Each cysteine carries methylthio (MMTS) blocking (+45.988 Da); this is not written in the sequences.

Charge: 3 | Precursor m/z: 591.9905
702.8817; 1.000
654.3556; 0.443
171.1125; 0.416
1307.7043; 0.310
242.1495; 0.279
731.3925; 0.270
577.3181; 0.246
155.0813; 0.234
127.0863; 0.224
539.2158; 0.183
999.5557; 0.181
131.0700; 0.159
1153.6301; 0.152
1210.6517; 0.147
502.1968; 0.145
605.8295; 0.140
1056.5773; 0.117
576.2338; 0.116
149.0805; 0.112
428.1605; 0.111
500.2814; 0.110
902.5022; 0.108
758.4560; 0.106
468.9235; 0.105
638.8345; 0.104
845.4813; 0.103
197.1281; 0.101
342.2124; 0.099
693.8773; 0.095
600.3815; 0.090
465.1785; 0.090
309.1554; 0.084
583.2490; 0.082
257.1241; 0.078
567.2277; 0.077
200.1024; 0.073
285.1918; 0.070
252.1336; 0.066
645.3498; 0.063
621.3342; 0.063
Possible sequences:
  LGAAGPPGPGPGSGTSLRPK (0.99)
PTMs: none
Formula: C77H128N24O24
Calculated mass: 1772.9533 Da
Share of listed intensity explained: 78%
Cleavages seen: 13 of 19
Source protein: Rho-GAP domain-containing protein (AXG93_4510s1030, A0A176WE20)
Residues: 490-509
Neutral mass: 1772.950 Da
Order not fixed by the main ion series: L1-G2, G14-T15, S16-K20
Ion assignments:
* 600.3815 = y5
* 758.4560 = y7 +GT
* 845.4813 = y8 +S
* 902.5022 = y9 +G
* 999.5557 = y10 +P
* 500.2814 = y10²⁺
* 1056.5773 = y11 +G
* 1153.6301 = y12 +P
* 577.3181 = y12²⁺
* 1210.6517 = y13 +G
* 605.8295 = y13²⁺
* 1307.7043 = y14 +P
* 654.3556 = y14²⁺
* 702.8817 = y15²⁺ +P
* 731.3925 = y16²⁺ +G
* 171.1125 = b2 +LG
* 242.1495 = b3 +A
* 621.3342 = b8
* 342.2124 = y6-H2O²⁺
* 645.3498 = y14-H2O²⁺
* 693.8773 = y15-H2O²⁺
* 127.0863 = internal-GP-CO
* 155.0813 = internal-GP
* 200.1024 = internal-GAA
* 252.1336 = internal-GPP
* 257.1241 = internal-GAAG
* 309.1554 = internal-GPPG

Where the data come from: organism=Marchantia polymorpha. The proteins underwent trypsin digestion. The peptide ions were fragmented by HCD; the mass spectrometer was Orbitrap Exploris 480.